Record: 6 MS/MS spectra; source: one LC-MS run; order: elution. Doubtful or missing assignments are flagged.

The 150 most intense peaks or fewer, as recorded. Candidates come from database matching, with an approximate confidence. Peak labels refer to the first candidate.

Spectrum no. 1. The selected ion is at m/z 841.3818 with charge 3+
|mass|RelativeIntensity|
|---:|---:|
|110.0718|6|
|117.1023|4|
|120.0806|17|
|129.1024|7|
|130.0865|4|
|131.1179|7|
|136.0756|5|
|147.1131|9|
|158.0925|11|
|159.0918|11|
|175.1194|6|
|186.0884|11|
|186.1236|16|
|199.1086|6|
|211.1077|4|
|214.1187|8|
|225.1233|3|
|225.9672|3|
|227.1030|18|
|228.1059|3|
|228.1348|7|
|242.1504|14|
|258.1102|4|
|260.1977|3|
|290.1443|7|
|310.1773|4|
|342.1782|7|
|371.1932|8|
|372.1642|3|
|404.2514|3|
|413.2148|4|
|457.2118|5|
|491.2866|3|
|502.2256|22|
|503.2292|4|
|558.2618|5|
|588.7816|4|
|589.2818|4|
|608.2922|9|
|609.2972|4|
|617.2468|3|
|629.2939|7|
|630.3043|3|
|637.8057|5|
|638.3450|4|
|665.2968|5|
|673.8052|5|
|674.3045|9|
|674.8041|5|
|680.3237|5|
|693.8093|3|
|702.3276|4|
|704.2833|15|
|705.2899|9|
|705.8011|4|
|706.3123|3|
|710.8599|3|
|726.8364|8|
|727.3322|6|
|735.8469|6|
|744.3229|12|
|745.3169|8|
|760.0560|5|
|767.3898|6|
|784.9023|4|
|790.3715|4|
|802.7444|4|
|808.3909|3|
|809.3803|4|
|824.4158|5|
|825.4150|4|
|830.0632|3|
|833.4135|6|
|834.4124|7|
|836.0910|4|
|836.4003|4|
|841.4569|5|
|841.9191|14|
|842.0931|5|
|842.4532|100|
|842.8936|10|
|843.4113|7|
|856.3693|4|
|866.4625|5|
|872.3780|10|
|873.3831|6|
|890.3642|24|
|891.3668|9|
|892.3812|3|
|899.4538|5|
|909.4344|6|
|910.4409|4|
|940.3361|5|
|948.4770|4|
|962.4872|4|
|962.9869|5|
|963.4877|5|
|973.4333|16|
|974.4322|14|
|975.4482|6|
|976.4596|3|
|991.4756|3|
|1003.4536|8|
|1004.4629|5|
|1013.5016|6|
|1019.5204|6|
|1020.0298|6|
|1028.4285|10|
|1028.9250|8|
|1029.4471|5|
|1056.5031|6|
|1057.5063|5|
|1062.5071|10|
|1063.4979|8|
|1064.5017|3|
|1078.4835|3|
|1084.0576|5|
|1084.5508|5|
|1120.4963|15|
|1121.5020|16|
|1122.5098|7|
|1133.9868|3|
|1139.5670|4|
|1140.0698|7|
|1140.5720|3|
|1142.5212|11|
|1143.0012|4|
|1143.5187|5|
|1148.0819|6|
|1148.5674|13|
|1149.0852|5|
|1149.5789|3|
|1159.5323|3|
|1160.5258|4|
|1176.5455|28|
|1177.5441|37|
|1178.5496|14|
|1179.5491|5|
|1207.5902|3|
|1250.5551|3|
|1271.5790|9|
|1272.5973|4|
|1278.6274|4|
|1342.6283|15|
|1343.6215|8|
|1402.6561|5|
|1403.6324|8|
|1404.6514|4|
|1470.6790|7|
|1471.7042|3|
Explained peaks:
H immonium	110.07
F immonium	120.08
y1-H2O	129.10
y1-NH3	130.09
Y immonium	136.08
y1	147.11
a2	158.09
W immonium	159.09
b2	186.09
y2	310.18
b3	372.16
y3	457.21
y4	558.26
b10++	588.78
b10++ M+1	589.28
b5	608.29
b5 M+1	609.30
y5	629.29
y11-NH3++	665.30
y11++	673.81
y6-CH4SO	680.32
y6	744.32
y7-CH4SO	808.39
y7	872.38
y7 M+1	873.38
y8-CH4SO	909.43
y8-CH4SO M+1	910.44
y8	973.43
y8 M+1	974.43
y9-CH4SO	1056.50
y9-CH4SO M+1	1057.51
b9	1062.51
y9	1120.50
y9 M+1	1121.50
y9 M+2	1122.51
b10-NH3	1159.53
y19-NH3++	1160.53
b10	1176.55
b10 M+1	1177.54
b10 M+2	1178.55
b10 M+3	1179.55
b12	1402.66
Putative IDs:
- [Carbamidomethyl]-GAWVHPEIDNPEFTQDATM[Oxidation]YK (uncertain, 50%)
- GAWVH[Carbamidomethyl]PEIDNPEFTQDATM[Oxidation]YK (outside chance, 15%)
These differ only in where the modification sits.

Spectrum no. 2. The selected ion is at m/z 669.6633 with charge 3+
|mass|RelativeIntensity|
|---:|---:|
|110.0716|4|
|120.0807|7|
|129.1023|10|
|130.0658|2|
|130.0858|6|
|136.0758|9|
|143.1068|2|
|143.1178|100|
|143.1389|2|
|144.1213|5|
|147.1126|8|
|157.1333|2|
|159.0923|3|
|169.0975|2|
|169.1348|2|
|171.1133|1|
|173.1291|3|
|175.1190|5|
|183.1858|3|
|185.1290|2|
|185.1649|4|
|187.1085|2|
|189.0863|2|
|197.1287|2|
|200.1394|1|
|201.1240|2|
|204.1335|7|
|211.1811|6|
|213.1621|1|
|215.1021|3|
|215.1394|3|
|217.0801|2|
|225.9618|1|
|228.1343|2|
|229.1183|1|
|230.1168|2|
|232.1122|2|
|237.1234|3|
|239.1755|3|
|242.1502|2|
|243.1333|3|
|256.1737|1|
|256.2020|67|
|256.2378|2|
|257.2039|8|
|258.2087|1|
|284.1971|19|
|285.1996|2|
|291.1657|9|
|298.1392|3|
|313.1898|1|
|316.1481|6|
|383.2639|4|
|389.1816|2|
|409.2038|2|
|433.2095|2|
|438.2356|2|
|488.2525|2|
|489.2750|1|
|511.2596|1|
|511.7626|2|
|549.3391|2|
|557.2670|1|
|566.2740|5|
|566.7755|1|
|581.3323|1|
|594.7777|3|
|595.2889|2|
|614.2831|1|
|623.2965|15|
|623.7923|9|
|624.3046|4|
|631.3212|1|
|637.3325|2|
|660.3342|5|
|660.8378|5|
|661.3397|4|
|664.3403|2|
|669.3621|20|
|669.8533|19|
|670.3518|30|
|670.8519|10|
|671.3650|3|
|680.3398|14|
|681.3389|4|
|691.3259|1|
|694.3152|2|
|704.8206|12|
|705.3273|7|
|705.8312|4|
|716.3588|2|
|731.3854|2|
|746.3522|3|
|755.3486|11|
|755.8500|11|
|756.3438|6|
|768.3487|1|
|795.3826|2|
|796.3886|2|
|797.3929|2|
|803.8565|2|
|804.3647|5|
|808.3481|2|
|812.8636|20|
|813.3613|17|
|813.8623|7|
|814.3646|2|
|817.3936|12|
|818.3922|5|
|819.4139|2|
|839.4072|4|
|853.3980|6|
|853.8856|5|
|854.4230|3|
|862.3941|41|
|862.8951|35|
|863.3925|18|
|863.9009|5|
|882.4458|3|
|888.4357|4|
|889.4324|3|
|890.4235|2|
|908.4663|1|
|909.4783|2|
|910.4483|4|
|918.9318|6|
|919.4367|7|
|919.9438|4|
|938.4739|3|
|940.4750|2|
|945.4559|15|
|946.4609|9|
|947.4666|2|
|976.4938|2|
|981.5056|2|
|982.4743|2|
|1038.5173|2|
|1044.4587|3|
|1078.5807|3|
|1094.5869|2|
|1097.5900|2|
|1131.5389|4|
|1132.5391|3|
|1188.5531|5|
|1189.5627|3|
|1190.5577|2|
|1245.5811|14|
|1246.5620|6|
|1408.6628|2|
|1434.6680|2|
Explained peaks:
H immonium	110.07
F immonium	120.08
y1-H2O	129.10
y1-NH3	130.09
Y immonium	136.08
a1	143.12
a1 M+1	144.12
y1	147.11
W immonium	159.09
b1	171.11
internal IV-CO	185.16
y2-NH3	187.11
internal DT-CO	189.09
y2	204.13
internal IV	213.16
internal VD	215.10
internal DT	217.08
a2	256.20
a2 M+1	257.20
a2 M+2	258.21
b2	284.20
b2 M+1	285.20
y3	291.17
internal VDT-H2O	298.14
internal VDT	316.15
b3	383.26
y9++	409.20
y4	438.24
y12-H2O++	557.27
y12++	566.27
y12++ M+1	566.78
b5-H2O	581.33
y13++	594.78
y14-H2O++	614.28
y14++	623.30
y14++ M+1	623.79
y8	680.34
y8 M+1	681.34
y15++	704.82
y15++ M+1	705.33
y15++ M+2	705.83
y16-H2O++	746.35
y16++	755.35
y16++ M+1	755.85
y17-H2O++	803.86
y17++	812.86
y17++ M+1	813.36
y17++ M+2	813.86
y17++ M+3	814.36
y9	817.39
y9 M+1	818.39
b7	819.41
y18-H2O++	853.40
y18-NH3++	853.89
y18++	862.39
y18++ M+1	862.90
y18++ M+2	863.39
y18++ M+3	863.90
y10	888.44
y10 M+1	889.43
y19++	918.93
y19++ M+1	919.44
y19++ M+2	919.94
y11	945.46
y11 M+1	946.46
y11 M+2	947.47
y12	1131.54
y12 M+1	1132.54
y13	1188.55
y13 M+1	1189.56
y13 M+2	1190.56
y14	1245.58
y15	1408.66
Putative IDs:
- [Carbamidomethyl]-IIVDTYGGWGAHGGGAFSGK (favoured, 80%)

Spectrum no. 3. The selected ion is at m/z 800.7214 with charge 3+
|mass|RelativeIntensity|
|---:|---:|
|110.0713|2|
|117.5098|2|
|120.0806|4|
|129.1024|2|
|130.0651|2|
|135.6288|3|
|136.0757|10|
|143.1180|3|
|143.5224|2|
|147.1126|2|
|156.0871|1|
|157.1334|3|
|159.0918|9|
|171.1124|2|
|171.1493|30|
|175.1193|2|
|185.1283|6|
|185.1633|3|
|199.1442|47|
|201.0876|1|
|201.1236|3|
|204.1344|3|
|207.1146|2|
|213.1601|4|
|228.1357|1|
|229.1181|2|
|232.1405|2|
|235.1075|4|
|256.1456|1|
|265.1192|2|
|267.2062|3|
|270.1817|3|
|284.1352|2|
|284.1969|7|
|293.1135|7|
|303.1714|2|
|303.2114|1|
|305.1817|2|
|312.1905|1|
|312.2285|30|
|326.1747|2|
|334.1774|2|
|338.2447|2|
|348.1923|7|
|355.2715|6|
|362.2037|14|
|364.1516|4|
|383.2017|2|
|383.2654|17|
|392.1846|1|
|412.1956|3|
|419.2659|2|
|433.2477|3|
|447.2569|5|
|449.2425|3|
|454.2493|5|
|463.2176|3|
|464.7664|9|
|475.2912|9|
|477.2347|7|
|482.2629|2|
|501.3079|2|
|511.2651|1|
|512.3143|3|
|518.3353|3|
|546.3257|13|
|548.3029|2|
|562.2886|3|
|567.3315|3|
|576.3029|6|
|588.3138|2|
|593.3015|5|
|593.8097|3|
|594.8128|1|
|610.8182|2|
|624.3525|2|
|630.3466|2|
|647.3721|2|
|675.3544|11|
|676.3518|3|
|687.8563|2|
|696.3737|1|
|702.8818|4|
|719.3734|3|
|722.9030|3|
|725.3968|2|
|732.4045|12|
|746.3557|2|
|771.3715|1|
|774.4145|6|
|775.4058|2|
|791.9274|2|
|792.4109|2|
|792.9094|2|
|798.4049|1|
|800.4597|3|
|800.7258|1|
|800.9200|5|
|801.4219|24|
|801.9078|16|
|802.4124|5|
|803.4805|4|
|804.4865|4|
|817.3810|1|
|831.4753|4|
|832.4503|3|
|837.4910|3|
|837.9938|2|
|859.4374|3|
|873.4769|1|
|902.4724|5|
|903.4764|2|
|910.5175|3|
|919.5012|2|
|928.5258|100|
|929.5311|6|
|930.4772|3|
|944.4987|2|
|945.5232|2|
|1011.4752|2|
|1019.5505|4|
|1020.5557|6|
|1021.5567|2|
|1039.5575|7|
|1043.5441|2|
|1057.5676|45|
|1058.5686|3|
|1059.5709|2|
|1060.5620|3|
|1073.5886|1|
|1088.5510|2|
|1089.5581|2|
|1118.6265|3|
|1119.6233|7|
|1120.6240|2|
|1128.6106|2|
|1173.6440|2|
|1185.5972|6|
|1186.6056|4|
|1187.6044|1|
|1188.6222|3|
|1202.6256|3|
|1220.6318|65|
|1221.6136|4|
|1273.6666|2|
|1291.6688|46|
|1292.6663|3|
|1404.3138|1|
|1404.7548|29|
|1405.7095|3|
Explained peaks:
W immonium	159.09
y1	175.12
a2	185.16
b2	213.16
y2	232.14
y5	588.31
y10++	593.30
y7	774.41
b8	798.40
parent+++	800.73
y8	902.47
y8 M+1	903.48
b11-H2O	1011.48
y9	1088.55
y9 M+1	1089.56
y10	1185.60
y10 M+1	1186.61
y10 M+2	1187.60
Putative IDs:
- IVN[Deamidated]GENAVSGSWPWQVSLQDGR (outside chance, 30%)
- IVNGEN[Deamidated]AVSGSWPWQVSLQDGR (outside chance, 10%)
These differ only in where the modification sits.

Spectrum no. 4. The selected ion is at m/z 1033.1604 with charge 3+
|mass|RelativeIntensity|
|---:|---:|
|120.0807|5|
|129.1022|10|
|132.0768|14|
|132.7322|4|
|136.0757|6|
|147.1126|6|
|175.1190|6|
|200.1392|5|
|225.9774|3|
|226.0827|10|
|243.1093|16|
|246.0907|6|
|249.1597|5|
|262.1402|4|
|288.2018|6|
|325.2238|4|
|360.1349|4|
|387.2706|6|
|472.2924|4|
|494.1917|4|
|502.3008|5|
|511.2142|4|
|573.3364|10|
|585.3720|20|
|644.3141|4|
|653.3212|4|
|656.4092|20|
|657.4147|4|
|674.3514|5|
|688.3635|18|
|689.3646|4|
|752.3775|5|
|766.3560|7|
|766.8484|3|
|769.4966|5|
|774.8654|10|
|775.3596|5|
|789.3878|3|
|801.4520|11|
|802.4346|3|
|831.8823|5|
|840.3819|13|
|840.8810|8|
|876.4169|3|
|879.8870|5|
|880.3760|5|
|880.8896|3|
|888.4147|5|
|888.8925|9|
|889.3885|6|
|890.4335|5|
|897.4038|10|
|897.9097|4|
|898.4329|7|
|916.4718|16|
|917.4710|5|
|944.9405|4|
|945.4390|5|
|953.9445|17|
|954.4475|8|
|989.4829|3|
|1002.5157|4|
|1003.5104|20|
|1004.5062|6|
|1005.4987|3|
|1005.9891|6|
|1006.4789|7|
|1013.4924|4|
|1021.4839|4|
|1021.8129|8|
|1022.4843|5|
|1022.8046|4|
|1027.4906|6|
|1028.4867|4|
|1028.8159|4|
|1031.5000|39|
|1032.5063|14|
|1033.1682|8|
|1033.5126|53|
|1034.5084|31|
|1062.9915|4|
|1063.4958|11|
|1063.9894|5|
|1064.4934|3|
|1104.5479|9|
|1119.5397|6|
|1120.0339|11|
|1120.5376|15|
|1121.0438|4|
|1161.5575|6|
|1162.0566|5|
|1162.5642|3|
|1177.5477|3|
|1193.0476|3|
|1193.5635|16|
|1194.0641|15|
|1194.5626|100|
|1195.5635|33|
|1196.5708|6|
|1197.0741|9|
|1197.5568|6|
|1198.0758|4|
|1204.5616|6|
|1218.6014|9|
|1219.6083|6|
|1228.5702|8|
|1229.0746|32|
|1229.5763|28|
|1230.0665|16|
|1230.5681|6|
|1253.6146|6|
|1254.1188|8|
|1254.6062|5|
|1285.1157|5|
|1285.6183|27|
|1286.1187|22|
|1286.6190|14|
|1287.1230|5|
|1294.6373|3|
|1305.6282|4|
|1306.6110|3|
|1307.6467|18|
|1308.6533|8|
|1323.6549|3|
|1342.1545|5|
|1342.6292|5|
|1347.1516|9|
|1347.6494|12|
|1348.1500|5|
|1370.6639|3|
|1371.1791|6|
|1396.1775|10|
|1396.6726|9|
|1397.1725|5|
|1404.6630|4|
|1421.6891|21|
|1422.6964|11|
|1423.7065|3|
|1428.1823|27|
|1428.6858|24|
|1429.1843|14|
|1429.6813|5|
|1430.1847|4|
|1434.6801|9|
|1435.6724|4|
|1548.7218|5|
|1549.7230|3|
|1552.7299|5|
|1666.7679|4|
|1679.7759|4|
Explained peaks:
F immonium	120.08
y1-H2O	129.10
y1	147.11
b2-NH3	226.08
b2	243.11
y2	262.14
b5-NH3	511.21
y12-NH3++	653.32
y6	752.38
y18++	1062.99
y18++ M+1	1063.50
y18++ M+2	1063.99
y18++ M+3	1064.49
y19++	1119.54
y19++ M+1	1120.03
y19++ M+2	1120.54
y19++ M+3	1121.04
y20++	1193.05
y21-CH4SO++	1196.57
y21-CH4SO++ M+1	1197.07
y21++	1228.57
y21++ M+1	1229.07
y21++ M+2	1229.58
y22++	1285.12
y22++ M+1	1285.62
y22++ M+2	1286.12
y22++ M+3	1286.62
y12-NH3	1305.63
parent++	1548.72
Putative IDs:
- NQN[Deamidated]GILAM[Oxidation]LDEEC[Carbamidomethyl]LRPGTVTDETFLDK picked at isotope +1 (probable, 85%)
- NQNGILAM[Oxidation]LDEEC[Carbamidomethyl]LRPGTVTDETFLDK picked at isotope +2 (outside chance, 5%)
The 1 Da shift has two readings: isotope or deamidation.
PTMs: deamidation on N3, oxidation on M8 and carbamidomethylation on C13

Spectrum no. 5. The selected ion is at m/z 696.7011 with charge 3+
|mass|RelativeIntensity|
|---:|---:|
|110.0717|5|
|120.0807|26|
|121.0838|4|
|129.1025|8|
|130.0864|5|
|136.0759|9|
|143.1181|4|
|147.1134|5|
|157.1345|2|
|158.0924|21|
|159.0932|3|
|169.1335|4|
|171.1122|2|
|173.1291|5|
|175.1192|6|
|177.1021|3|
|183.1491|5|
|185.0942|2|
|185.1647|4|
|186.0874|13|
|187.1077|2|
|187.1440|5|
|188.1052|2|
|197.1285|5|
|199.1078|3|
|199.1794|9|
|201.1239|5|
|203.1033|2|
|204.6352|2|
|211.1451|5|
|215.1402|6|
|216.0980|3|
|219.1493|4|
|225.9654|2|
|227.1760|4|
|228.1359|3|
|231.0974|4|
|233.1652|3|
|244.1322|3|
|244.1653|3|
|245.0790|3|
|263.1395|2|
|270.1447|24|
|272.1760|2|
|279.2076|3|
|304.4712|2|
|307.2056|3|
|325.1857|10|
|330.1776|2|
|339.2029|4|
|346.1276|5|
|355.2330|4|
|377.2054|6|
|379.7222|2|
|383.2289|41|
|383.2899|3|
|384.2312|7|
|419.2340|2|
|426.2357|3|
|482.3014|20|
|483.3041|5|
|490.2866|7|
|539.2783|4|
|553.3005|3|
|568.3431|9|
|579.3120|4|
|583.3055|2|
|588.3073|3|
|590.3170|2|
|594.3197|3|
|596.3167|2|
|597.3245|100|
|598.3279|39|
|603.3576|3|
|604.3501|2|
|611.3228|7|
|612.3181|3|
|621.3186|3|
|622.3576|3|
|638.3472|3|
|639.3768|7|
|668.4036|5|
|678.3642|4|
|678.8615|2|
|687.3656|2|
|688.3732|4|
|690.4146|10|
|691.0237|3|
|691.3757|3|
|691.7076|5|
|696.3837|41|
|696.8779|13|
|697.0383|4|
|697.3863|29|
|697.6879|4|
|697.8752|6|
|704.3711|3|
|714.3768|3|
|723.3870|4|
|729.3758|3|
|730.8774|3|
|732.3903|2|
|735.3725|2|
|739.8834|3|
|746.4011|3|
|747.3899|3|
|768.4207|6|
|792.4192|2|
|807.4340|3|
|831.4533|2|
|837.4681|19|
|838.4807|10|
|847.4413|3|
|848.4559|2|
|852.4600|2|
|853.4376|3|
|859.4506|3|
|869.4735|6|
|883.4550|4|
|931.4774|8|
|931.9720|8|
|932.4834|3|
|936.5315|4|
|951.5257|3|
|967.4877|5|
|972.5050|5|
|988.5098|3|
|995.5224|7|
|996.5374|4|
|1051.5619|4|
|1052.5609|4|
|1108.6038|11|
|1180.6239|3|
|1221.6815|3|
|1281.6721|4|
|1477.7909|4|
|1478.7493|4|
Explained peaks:
F immonium	120.08
F immonium M+1	121.08
y1-H2O	129.10
y1-NH3	130.09
y1	147.11
a2	158.09
b2	186.09
internal PLN	325.19
internal TED	346.13
y3	377.21
y7++	419.23
internal PLNT	426.24
y4	490.29
b6	611.32
internal PLNTPV	622.36
y6	690.41
parent-NH3+++	691.02
y13-NH3++	730.88
b8	807.43
y7	837.47
y8	936.53
y9	1051.56
y9 M+1	1052.56
y10	1180.62
y11	1281.67
y13	1477.79
Putative IDs:
- [Carbamidomethyl]-GAPLNTPVTEDVFSILTEK (favoured, 75%)

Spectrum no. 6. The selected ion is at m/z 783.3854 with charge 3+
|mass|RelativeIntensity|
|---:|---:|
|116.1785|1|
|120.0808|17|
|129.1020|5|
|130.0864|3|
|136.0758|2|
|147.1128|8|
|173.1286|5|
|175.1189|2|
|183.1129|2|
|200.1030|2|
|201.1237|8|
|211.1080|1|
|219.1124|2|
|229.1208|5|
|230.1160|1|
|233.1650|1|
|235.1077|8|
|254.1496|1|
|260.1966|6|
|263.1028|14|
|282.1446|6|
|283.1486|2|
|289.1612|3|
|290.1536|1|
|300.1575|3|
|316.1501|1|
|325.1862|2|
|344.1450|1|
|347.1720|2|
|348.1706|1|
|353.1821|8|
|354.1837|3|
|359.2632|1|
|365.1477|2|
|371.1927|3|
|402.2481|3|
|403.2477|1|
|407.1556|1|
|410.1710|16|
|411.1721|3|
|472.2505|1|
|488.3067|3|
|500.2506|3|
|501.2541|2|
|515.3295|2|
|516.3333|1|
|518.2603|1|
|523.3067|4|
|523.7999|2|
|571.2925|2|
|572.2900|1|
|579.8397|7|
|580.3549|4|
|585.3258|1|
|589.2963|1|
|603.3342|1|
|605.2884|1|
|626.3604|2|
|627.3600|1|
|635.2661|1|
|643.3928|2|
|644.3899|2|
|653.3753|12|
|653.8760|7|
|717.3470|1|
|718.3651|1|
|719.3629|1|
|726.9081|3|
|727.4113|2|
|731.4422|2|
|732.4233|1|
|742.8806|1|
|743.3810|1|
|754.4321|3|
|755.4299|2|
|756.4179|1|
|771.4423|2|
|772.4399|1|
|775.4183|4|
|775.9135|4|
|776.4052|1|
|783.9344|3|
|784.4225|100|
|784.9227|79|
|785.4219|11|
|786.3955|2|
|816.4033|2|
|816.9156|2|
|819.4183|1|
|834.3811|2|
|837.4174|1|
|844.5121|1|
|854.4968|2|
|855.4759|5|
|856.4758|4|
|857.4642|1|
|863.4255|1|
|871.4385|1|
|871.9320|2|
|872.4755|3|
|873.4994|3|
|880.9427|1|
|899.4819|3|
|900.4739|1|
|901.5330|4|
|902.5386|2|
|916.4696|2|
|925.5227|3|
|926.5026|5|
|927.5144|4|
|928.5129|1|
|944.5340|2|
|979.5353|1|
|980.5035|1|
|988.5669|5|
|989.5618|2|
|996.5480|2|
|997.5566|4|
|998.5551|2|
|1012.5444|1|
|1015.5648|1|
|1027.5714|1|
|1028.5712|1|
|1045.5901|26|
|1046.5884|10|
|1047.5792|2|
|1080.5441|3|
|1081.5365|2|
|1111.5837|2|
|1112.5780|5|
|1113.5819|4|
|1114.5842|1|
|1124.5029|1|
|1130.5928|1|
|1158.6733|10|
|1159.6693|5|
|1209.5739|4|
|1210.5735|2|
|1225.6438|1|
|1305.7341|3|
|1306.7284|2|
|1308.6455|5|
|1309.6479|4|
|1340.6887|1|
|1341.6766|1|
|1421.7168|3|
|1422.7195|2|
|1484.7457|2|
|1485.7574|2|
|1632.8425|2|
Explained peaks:
F immonium	120.08
y1	175.12
a2	201.12
b2-H2O	211.11
b2	229.12
b3-H2O	282.14
b3-H2O M+1	283.15
y2	289.16
b3	300.16
internal SDL	316.15
internal DLD	344.15
internal FAQ	347.17
b4-H2O	353.18
b4-H2O M+1	354.18
b4	371.19
y3	402.25
y3 M+1	403.25
internal FGSD	407.16
b5-H2O	500.25
b5-H2O M+1	501.25
y4	515.33
y4 M+1	516.33
b5	518.26
b6-H2O	571.29
b6	589.30
y5-NH3	626.36
y5-NH3 M+1	627.36
y5	643.39
b7	717.35
y14++	742.88
y14++ M+1	743.38
y6	754.43
y6 M+1	755.43
y15++	816.40
y7	855.48
y7 M+1	856.48
y16-H2O++	871.44
y16-NH3++	871.93
y8	926.50
y9-H2O	979.54
y9-NH3	980.50
y9	997.56
y9 M+1	998.56
y10	1112.58
y10 M+1	1113.58
y10 M+2	1114.58
y11	1225.64
y12	1340.69
y14	1484.75
y14 M+1	1485.76
Putative IDs:
- EVAAFAQFGSDLDAATQ[Ammonia-loss]QLLNR (uncertain, 60%)
- EVAAFAQFGSDLDAATQQ[Ammonia-loss]LLNR (outside chance, 5%)
These differ only in where the modification sits.

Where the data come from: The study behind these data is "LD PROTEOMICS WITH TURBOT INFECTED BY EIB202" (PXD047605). Material from Scophthalmus maximus was analysed. Conditions of this sample: material: liver lipid droplets; time: 48 hours post-injection; treatment: PBS injection (control). Protease: trypsin. Instrument: Q Exactive HF; fragmentation: HCD.